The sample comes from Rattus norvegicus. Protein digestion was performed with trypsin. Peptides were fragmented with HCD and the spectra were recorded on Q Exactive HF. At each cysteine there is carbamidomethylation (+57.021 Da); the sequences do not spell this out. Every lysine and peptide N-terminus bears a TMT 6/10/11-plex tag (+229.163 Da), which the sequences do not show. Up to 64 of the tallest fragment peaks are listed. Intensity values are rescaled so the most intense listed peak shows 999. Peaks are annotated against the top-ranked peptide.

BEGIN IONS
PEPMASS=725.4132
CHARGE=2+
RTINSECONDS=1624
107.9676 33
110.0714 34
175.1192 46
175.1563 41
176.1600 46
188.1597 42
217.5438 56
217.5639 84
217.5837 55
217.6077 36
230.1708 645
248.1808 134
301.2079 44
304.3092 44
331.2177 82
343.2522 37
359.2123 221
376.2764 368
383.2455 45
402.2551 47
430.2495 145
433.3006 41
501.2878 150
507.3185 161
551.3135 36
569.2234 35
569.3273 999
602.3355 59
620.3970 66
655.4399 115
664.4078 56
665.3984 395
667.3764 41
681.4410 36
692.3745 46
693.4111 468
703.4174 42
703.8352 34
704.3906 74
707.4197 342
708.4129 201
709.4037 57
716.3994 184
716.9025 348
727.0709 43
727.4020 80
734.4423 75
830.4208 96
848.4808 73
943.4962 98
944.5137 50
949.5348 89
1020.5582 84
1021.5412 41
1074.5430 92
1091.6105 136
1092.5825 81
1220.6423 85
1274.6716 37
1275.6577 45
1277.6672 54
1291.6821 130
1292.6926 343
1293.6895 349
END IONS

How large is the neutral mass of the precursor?
With 1.00728 as the proton mass, (m/z − 1.00728) × 2 = 1448.812 Da.

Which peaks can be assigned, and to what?
376.2764 = y1 | 507.3185 = y2 | 620.3970 = y3 | 734.4423 = y4 | 848.4808 = y5 | 949.5348 = y6 | 1020.5582 = y7 | 1091.6105 = y8 | 359.2123 = b1 | 430.2495 = b2 | 501.2878 = b3 | 602.3355 = b4 | 830.4208 = b6 | 943.4962 = b7 | 1074.5430 = b8 | 331.2177 = a1 | 402.2551 = a2 | 716.3994 = precursor-H2O++ | 716.9025 = precursor-NH3++ | 230.1708 = whole tag

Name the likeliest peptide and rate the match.
EAATNNLMK (99%)

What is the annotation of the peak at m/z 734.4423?
The m/z 734.4423 peak is y4, meaning the last 4 residues (NLMK), charge 1+.